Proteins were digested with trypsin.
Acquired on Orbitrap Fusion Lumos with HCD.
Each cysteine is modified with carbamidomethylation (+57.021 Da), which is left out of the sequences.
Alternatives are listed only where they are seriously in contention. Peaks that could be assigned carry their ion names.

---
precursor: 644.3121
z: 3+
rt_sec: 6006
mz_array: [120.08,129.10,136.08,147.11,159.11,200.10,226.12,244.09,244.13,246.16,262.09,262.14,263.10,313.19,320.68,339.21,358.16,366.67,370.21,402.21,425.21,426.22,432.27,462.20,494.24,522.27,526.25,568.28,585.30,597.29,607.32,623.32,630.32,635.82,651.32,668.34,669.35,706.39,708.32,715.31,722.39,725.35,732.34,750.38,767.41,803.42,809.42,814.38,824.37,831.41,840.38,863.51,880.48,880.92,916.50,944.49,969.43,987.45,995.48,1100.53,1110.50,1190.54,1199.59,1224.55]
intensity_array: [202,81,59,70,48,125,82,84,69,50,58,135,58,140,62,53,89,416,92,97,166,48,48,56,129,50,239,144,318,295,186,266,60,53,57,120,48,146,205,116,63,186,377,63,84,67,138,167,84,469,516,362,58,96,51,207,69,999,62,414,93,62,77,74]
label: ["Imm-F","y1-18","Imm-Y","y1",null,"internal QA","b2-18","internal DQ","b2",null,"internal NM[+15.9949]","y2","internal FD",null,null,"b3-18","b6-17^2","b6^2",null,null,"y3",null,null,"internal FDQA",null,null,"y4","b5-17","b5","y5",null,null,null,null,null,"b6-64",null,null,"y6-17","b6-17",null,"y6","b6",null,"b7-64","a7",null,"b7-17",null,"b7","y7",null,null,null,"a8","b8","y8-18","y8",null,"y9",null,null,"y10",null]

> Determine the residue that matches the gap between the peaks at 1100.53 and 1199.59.
For a gap of 99.06, the match is valine (V), with residue mass 99.07.

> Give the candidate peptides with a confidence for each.
DKLNNM[+15.9949]VLFDQATYDK (0.99)

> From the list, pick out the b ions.
b2, b5, b6, b7 and b8.

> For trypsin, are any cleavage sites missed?
Uncut after K2; total 1.